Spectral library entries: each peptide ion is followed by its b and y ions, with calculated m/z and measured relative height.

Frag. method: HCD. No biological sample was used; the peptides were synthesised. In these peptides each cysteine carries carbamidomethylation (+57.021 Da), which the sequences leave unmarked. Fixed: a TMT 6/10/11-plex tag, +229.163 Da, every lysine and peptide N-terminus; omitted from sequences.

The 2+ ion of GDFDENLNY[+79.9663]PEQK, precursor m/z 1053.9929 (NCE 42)
287.192 14 b1
376.276 55 y1
402.219 87 b2
504.334 35 y2
549.287 19 b3
633.377 5 y3
664.314 100 b4
730.430 77 y4
793.357 34 b5
907.399 55 b6
1020.484 15 b7
1134.526 31 b8

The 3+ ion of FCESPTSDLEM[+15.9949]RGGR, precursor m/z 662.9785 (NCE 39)
175.119 36 y1
223.135 21 y4^2
232.140 10 y2
289.162 59 y3
296.653 26 y5^2
377.239 51 b1
417.716 36 y7^2
445.263 5 y4
537.269 54 b2
661.312 5 y12^2
666.312 90 b3
753.344 100 b4
951.444 8 b6
1038.476 3 b7
1153.503 41 b8
1266.587 3 b9

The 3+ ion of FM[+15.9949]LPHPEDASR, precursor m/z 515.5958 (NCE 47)
175.119 43 y1
262.151 7 y2
289.132 3 y5^2
333.188 83 y3
337.659 7 y6^2
377.239 100 b1
406.188 3 y7^2
448.215 36 y4
524.274 76 b2
577.258 32 y5
637.358 20 b3
674.310 78 y6
811.369 7 y7
908.422 4 y8

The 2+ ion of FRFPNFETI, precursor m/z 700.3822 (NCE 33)
132.102 6 y1
233.150 29 y2
377.239 4 b1
446.256 11 b5^2
519.790 9 b6^2
533.340 7 b2
584.311 100 b7^2
634.835 52 b8^2
680.408 3 b3
720.356 5 y6
867.425 4 y7
891.504 7 b5
1023.526 2 y8
1038.572 5 b6
1167.615 15 b7

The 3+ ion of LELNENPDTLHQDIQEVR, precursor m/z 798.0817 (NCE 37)
175.119 42 y1
274.187 67 y2
343.254 27 b1
403.230 9 y3
472.297 65 b2
512.762 45 y8^2
531.289 19 y4
585.381 47 b3
619.828 11 y10^2
644.373 73 y5
677.341 2 y11^2
699.424 69 b4
725.868 13 y12^2
753.393 6 b11^2
759.400 61 y6
782.889 2 y13^2
817.423 5 b12^2
828.466 79 b5
874.936 15 b13^2
887.458 94 y7
904.432 1 y15^2
931.478 3 b14^2
942.509 100 b6
995.508 2 b15^2
1024.517 81 y8
1039.562 4 b7
1060.029 2 b16^2
1109.563 1 b17^2
1137.601 22 y9
1154.589 22 b8
1238.649 25 y10
1255.637 12 b9
1353.676 8 y11
1368.721 9 b10
1450.729 14 y12
1564.771 2 y13

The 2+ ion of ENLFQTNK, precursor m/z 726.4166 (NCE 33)
359.213 98 b1
360.216 14 y4^2
376.276 63 y1
473.256 100 b2
490.319 65 y2
586.340 96 b3
591.366 86 y3
719.425 88 y4
733.408 85 b4
861.467 62 b5
866.493 95 y5
962.514 30 b6
979.577 31 y6
1076.557 24 b7
1093.620 36 y7

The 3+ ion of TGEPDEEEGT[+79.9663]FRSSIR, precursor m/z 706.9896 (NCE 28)
175.119 38 y1
309.688 26 y5^2
331.218 7 b1
375.235 5 y3
383.222 100 y6^2
462.267 19 y4
502.240 11 y8^2
517.282 42 b3
695.804 17 y11^2
729.362 65 b5
801.843 10 y13^2
829.351 11 b12^2
858.404 21 b6
987.447 19 b7
1116.489 16 b8

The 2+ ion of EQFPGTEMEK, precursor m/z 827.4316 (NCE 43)
359.213 87 b1
376.276 32 y1
487.271 100 b2
505.318 15 y2
634.340 30 b3
636.359 20 y3
731.393 2 b4
765.401 6 y4
788.414 4 b5
866.449 6 y5
889.462 4 b6
923.471 7 y6
1018.504 4 b7
1020.523 29 y7
1149.545 2 b8
1167.592 3 y8

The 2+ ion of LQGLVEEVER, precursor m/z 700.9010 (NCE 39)
175.119 100 y1
304.162 7 y2
343.254 50 b1
403.230 27 y3
471.313 20 b2
528.334 17 b3
532.273 18 y4
641.418 28 b4
661.315 4 y5
740.487 18 b5
760.384 4 y6
869.529 15 b6
873.468 2 y7
930.489 10 y8
998.572 16 b7
1058.548 11 y9
1097.640 4 b8
1226.683 5 b9

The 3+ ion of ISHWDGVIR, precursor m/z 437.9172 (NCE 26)
175.119 33 y1
284.176 21 b3^2
288.203 11 y2
343.254 32 b1
373.203 1 y6^2
377.216 11 b4^2
387.271 5 y3
430.286 100 b2
434.729 29 b5^2
441.733 5 y7^2
444.293 94 y4

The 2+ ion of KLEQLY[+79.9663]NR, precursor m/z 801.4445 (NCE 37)
175.119 100 y1
289.162 22 y2
479.310 44 b4^2
532.192 20 y3
535.852 46 b5^2
587.428 84 b1
645.276 19 y4
657.367 27 b6^2
700.512 31 b2
714.389 30 b7^2
773.334 12 y5
829.555 49 b3
902.377 12 y6
957.613 26 b4
1015.461 35 y7
1070.697 17 b5
1313.727 6 b6
1427.770 39 b7

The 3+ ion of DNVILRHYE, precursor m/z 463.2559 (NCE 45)
148.060 6 y1
311.124 6 y2
345.197 51 b1
448.183 10 y3
459.240 100 b2
470.793 23 b6^2
539.322 1 b7^2
558.308 40 b3
604.284 6 y4
671.393 16 b4
717.368 17 y5
784.477 7 b5
830.452 5 y6
940.578 1 b6

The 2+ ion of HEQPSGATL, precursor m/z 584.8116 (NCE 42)
132.102 10 y1
233.150 23 y2
361.195 5 b4^2
367.229 33 b1
404.711 5 b5^2
433.222 9 b6^2
468.740 1 b7^2
496.272 47 b2
545.293 2 y6
624.330 100 b3
721.383 2 b4
808.415 6 b5
865.437 15 b6
936.474 6 b7